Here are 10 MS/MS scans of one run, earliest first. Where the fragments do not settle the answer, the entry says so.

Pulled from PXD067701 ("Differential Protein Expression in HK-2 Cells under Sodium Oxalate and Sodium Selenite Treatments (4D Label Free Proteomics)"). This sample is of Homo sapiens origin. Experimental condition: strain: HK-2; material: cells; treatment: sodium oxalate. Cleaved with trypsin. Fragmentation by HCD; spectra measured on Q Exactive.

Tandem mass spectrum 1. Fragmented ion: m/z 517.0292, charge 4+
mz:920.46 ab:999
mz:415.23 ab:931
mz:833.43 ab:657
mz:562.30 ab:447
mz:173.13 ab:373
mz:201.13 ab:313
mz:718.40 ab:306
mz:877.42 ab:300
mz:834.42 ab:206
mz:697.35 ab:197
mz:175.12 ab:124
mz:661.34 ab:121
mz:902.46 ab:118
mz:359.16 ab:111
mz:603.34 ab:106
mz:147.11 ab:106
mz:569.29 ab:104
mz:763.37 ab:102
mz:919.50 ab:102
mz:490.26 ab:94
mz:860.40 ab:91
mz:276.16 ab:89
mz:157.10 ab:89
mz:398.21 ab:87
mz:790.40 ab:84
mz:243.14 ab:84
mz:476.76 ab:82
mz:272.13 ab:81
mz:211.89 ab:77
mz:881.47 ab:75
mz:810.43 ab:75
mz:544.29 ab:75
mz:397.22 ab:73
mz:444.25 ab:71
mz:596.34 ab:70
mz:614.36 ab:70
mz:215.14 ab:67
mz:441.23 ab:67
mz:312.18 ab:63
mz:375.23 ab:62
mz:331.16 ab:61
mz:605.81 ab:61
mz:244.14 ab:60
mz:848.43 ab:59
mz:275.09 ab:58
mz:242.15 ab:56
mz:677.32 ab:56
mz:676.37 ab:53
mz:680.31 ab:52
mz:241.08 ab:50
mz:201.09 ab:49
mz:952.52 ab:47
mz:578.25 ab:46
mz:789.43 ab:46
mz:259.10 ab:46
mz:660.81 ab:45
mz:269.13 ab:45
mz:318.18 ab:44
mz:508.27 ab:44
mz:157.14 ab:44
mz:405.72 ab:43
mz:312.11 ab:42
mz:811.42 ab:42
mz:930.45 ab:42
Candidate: AKLEATLQEEAAIQQEHR
Probability correct: 90%
Protein: Mitochondrial proton/calcium exchanger protein (LETM1, O95202) | Residues whose order the peaks leave open: A1-T6, L7-Q8
Identified fragments:
- 175.12: y1
- 312.18: y2
- 405.72: y6 2+
- 441.23: y3
- 476.76: y8 2+
- 569.29: y4
- 596.34: b6-H2O
- 605.81: y10 2+
- 614.36: b6
- 676.37: b13-NH3 2+
- 680.31: y5-NH3
- 697.35: y5
- 810.43: y6
- 881.47: y7
- 952.52: y8

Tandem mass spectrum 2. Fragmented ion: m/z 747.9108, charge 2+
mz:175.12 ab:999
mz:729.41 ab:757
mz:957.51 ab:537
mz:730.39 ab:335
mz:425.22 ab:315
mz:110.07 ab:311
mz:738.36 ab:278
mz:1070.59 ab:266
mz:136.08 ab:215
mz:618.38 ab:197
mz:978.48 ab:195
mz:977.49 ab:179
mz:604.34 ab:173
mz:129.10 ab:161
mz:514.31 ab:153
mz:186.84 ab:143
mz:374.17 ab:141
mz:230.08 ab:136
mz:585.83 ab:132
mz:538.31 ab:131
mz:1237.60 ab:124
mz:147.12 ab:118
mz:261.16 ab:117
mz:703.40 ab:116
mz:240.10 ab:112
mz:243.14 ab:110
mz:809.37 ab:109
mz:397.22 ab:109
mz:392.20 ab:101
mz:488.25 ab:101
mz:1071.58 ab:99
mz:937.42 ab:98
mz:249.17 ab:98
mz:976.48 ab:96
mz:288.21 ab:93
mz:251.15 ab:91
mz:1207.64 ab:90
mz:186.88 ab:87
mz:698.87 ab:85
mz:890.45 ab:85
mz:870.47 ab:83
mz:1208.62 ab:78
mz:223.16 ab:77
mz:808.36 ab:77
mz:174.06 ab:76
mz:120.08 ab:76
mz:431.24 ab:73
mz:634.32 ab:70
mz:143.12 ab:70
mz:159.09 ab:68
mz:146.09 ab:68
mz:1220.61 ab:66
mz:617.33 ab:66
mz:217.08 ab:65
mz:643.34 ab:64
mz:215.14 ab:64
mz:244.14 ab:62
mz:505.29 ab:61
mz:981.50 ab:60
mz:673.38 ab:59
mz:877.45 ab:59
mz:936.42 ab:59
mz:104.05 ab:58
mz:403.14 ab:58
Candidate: SSIHISNLEPELR
Probability correct: 99%
Protein: Sideroflexin-3 (SFXN3, Q9BWM7) | Residues whose order the peaks leave open: S1-I3, N7-L8, P10-E11
Identified fragments:
- 110.07: Imm-H
- 175.12: y1
- 288.21: y2
- 397.22: a4
- 425.22: b4
- 514.31: y4
- 538.31: b5
- 604.34: y10 2+
- 643.34: y5
- 870.47: y7
- 957.51: y8
- 981.50: b9
- 1070.59: y9
- 1207.64: y10

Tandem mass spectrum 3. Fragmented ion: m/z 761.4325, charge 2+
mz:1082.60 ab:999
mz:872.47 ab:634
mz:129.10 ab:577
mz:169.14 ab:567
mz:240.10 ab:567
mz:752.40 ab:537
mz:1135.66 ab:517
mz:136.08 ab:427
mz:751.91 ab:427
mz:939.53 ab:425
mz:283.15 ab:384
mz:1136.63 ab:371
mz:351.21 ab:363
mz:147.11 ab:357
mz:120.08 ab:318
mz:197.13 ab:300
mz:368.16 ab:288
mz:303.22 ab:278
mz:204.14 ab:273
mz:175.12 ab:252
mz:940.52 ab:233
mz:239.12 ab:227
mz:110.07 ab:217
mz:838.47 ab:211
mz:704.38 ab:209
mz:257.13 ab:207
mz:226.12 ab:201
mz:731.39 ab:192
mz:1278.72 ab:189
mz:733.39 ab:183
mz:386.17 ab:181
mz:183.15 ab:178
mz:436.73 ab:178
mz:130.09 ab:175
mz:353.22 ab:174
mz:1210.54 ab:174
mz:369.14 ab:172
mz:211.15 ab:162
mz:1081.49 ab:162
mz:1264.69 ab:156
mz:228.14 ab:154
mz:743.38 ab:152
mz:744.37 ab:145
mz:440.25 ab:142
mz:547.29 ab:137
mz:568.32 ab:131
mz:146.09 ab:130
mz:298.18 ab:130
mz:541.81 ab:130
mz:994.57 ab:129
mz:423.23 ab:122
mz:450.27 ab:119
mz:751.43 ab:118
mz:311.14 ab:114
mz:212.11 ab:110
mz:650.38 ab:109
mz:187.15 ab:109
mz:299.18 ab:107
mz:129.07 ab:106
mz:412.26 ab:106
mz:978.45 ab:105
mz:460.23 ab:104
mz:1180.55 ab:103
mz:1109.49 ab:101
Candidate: DKPVPLPAPEMTVK
Probability correct: 90%
Protein: Bromodomain-containing protein 8 (BRD8, Q9H0E9) | Residues whose order the peaks leave open: D1-K2, P3-V4, P5-L6, P7-A8, P9-V13
Identified fragments:
- 129.10: y1-H2O
- 130.09: y1-NH3
- 147.11: y1
- 226.12: b2-H2O
- 412.26: a4
- 423.23: b4-NH3
- 436.73: y8 2+
- 440.25: b4
- 541.81: y10 2+
- 650.38: b6
- 704.38: y6
- 752.40: parent-H2O 2+
- 872.47: y8
- 1082.60: y10
- 1278.72: y12
Likely interfering peptide: QQEPVTSTSLVFGK/2 at m/z 760.91, with y2 204.14, b2 257.13, y3 351.21, b3 386.17, y4 450.27, y9 939.53, y12 1264.69

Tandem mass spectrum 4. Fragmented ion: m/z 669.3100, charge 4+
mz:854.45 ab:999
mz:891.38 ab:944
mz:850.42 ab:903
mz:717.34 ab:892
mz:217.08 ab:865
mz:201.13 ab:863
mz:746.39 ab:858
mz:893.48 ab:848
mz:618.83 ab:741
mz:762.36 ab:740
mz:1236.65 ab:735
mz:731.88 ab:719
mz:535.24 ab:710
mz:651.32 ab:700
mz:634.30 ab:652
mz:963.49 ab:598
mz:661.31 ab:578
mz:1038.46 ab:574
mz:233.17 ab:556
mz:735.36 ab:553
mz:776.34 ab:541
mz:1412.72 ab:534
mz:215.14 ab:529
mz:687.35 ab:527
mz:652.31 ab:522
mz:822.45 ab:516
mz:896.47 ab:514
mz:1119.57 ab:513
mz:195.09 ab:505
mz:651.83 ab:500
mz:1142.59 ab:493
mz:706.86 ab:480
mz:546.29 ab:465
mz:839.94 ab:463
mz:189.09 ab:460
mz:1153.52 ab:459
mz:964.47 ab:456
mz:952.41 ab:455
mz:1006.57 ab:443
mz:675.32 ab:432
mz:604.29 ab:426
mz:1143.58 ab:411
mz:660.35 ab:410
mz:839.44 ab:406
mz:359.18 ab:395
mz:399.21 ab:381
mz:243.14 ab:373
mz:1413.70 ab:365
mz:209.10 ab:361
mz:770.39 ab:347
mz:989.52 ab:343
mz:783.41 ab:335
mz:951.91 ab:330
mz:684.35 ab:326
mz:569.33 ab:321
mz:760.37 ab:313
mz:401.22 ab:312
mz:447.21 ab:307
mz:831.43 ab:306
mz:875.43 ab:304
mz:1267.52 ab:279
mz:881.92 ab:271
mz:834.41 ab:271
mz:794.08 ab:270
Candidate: SLSEINKPNFYNNDFDDDFSHR
Probability correct: 60%
Identified fragments:
- 201.13: b2
- 399.21: y3
- 546.29: y4
- 661.31: y5
- 776.34: y6
- 891.38: y7
- 951.91: y15 2+
- 952.41: y15 2+ isotope

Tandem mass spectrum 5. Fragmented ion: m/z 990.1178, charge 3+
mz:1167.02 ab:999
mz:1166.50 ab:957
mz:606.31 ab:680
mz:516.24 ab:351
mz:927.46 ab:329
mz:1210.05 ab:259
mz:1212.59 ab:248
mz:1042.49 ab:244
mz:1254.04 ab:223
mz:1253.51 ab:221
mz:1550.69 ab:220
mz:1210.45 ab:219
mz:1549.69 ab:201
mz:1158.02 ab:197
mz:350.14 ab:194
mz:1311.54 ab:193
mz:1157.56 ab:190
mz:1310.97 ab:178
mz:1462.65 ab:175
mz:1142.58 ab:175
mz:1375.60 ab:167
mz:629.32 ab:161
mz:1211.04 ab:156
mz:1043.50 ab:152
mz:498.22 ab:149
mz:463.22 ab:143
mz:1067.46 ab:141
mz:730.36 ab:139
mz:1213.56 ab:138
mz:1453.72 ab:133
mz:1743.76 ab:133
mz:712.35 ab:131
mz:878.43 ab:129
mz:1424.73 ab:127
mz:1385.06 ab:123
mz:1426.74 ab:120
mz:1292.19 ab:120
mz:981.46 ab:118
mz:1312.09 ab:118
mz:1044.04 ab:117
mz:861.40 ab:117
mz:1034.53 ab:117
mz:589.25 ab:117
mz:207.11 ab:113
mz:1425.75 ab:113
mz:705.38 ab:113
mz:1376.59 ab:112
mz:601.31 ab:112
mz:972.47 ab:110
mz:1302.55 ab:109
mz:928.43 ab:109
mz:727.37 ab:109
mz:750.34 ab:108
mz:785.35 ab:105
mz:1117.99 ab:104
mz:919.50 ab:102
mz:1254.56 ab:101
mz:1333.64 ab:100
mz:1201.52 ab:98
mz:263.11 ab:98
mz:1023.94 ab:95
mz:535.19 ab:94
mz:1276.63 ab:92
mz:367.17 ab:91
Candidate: LSFDSSPTSSTDGHSSYGLDSGFC[+57.0215]TISR
Probability correct: 90%
Protein: Cdc42 effector protein 1 (CDC42EP1, Q00587) | Residues whose order the peaks leave open: L1-D4, S10-D12, G13-H14, S16-F23, C24-R28
Identified fragments:
- 463.22: b4
- 1023.94: y19 2+
- 1067.46: y20 2+
- 1117.99: y21 2+
- 1166.50: y22 2+
- 1167.02: b23 2+
- 1201.52: y23-NH3 2+
- 1210.05: y23 2+
- 1302.55: y25-NH3 2+
- 1375.60: y26-H2O 2+
- 1462.65: y13
- 1549.69: y14
- 1550.69: y14 isotope
- 1743.76: y16

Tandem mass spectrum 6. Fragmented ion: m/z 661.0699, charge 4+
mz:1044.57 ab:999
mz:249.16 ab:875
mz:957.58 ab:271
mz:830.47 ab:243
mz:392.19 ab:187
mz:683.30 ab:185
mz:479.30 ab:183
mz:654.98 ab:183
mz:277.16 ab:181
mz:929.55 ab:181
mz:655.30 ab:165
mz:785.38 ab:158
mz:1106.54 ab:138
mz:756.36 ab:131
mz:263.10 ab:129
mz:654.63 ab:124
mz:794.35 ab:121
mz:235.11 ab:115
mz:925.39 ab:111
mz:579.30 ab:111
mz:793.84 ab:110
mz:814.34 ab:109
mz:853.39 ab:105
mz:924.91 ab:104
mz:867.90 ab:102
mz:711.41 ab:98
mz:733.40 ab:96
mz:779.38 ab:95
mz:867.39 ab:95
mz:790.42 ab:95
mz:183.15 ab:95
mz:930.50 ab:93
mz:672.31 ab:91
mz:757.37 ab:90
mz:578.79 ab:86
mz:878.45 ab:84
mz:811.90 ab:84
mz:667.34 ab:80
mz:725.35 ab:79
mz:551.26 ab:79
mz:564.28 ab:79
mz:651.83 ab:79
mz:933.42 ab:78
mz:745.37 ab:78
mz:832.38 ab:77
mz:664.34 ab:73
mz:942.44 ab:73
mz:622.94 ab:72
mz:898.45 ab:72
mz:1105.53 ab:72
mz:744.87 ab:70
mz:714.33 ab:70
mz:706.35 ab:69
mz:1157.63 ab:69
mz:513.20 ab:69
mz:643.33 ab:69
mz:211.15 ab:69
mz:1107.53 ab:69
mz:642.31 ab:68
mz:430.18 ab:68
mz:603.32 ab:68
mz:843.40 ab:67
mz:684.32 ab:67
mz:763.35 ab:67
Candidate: HC[+57.0215]QSVAMPIEPGDIGYVDTTHWK
Probability correct: 60%
Identified fragments:
- 513.20: b4
- 683.30: b6
- 744.87: y13 2+
- 745.37: y13 2+ isotope
- 814.34: b7
- 832.38: b22 3+
- 1106.54: y9

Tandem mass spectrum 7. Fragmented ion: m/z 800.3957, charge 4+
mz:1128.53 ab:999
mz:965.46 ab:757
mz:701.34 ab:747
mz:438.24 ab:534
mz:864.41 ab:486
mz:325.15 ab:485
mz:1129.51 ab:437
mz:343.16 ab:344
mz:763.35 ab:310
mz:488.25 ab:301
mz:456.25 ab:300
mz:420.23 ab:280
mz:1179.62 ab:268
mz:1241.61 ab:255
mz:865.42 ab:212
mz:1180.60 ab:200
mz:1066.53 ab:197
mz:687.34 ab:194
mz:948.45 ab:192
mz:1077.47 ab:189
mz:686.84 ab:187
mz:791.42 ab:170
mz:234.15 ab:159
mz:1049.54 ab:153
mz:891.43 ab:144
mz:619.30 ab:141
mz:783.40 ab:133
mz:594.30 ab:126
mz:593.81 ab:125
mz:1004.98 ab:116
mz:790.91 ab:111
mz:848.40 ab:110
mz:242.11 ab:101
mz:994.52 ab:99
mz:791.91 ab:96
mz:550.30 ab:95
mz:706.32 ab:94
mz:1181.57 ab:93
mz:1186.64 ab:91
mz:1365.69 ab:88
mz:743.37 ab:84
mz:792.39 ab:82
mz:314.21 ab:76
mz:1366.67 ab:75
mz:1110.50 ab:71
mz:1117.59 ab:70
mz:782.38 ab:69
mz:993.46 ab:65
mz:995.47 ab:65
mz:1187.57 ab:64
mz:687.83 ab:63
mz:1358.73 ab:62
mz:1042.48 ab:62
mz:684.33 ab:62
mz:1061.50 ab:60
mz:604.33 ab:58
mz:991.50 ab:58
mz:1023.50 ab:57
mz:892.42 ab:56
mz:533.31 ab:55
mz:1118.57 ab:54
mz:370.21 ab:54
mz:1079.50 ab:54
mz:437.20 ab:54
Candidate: SLLAFDQQPAMHHSFANIIGEQGSMPSER
Probability correct: 90%
Protein: Centromere protein F (CENPF, P49454) | Residues whose order the peaks leave open: S1-L3, A4-S14, F15-A16, G20-Q22, S24-M25, P26-R29
Identified fragments:
- 314.21: b3
- 437.20: y8-H2O 2+
- 488.25: y4
- 706.32: y6
- 763.35: y7
- 782.38: b14 2+
- 891.43: b16 2+
- 948.45: b17 2+
- 1004.98: b18 2+
- 1077.47: y10

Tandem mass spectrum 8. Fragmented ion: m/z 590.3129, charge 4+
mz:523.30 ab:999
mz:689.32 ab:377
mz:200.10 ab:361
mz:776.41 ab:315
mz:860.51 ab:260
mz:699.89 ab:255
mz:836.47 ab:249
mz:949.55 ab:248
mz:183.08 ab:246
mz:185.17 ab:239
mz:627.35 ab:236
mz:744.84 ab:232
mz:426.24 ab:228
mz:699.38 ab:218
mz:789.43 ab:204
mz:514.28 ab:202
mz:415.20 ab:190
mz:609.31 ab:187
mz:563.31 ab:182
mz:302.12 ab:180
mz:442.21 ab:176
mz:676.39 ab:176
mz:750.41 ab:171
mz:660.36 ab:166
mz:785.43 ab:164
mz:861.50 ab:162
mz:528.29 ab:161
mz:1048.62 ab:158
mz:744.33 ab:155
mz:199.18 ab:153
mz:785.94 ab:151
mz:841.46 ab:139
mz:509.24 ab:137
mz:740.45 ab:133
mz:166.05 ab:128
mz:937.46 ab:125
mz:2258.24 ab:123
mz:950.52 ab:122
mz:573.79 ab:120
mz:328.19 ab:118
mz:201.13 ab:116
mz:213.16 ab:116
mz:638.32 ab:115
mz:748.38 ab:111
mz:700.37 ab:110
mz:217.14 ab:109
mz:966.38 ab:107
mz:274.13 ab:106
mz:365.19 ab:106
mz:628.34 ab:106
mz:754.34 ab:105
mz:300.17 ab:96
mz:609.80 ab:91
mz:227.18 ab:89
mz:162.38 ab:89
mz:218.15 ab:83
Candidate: LVDWIILQC[+57.0215]AEDIEHPPPGR
Probability correct: 90%
Protein: Transgelin-3 (TAGLN3, Q9UI15) | Residues whose order the peaks leave open: L1-V2, L7-Q8, E11-E14, P17-R20
Identified fragments:
- 185.17: a2
- 213.16: b2
- 328.19: b3
- 426.24: y4
- 514.28: b4
- 523.30: y5
- 573.79: y10 2+
- 609.31: y11 2+
- 627.35: b5
- 660.36: y6
- 689.32: y12 2+
- 740.45: b6
- 744.33: y13-H2O 2+
- 744.84: y13-NH3 2+

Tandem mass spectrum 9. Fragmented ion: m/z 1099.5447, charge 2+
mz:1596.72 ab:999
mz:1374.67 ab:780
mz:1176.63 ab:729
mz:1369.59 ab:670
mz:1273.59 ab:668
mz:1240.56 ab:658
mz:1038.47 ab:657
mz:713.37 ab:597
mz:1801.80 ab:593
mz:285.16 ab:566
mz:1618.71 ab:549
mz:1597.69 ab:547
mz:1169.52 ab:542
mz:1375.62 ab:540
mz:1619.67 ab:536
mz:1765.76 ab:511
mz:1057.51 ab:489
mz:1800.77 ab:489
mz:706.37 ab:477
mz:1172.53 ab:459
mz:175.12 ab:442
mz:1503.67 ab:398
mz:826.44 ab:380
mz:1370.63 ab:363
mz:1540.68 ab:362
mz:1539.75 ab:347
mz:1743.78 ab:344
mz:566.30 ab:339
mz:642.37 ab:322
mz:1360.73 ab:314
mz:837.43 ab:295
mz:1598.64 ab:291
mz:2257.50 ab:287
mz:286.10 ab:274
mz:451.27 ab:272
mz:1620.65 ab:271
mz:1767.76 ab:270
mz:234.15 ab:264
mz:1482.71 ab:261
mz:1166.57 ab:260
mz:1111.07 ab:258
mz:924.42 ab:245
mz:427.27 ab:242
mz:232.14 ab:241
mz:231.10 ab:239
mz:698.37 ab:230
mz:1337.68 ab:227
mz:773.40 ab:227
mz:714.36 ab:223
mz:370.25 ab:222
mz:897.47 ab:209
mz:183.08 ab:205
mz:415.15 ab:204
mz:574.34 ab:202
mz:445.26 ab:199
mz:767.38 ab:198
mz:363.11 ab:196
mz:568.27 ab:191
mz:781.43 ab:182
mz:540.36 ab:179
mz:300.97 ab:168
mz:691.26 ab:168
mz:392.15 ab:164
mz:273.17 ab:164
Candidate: IGGGIGFGGLEAMNSMGGFGGVGR
Probability correct: 99%
Protein: Myelin expression factor 2 (MYEF2, Q9P2K5) | Residues whose order the peaks leave open: I1-G4, I5-G6, G8-L10, S15-M16, G17-F19, G20-V22
Identified fragments:
- 175.12: y1
- 232.14: y2
- 285.16: b4
- 445.26: y5
- 698.37: b9-H2O
- 706.37: y8
- 924.42: y10
- 1038.47: y11
- 1169.52: y12
- 1240.56: y13
- 1369.59: y14
- 1596.72: y17
- 1743.78: y18

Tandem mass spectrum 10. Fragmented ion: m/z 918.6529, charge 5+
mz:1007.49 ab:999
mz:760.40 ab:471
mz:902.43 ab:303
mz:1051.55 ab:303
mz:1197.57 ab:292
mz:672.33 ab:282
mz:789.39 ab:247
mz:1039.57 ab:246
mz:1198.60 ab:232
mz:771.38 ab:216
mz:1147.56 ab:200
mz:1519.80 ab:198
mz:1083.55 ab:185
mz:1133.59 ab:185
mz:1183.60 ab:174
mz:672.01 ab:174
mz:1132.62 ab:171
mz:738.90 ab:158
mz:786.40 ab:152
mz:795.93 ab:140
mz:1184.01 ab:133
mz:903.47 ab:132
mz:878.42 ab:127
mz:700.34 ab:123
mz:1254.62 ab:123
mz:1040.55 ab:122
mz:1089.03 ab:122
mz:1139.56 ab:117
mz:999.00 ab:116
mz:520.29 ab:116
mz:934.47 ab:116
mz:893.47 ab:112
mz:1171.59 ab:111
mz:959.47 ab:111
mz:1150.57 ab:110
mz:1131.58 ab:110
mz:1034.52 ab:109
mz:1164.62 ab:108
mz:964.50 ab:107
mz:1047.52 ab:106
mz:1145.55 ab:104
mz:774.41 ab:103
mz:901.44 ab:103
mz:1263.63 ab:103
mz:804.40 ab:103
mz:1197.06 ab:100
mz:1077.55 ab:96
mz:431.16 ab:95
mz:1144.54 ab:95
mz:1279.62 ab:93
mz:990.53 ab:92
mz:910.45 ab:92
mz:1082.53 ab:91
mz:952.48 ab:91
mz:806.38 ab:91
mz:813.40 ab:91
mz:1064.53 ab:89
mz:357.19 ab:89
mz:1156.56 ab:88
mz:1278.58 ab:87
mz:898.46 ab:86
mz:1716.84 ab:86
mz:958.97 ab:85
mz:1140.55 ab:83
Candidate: GLWEDVAPTLPDGHFDGILYDTYPLSEETWHTHQFNFIK
Probability correct: 90%
Protein: Guanidinoacetate N-methyltransferase (GAMT, Q14353) | Residues whose order the peaks leave open: G1-W3, E4-V6, P8-L10, P11-L19, E27-W30, T32-K39
Identified fragments:
- 357.19: b3
- 672.01: y16 3+
- 672.33: a6
- 700.34: b6
- 771.38: b7
- 902.43: y14 2+
- 958.97: y15 2+
- 959.47: y15 2+ isotope
- 999.00: y16-NH3 2+
- 1007.49: y16 2+
- 1034.52: y8
- 1064.53: b10-H2O
- 1082.53: b10
- 1089.03: y17 2+
- 1139.56: y18 2+
- 1147.56: b21-H2O 2+
- 1156.56: b21 2+
- 1171.59: y9
- 1197.06: y19 2+
- 1278.58: y20 2+
- 1716.84: y13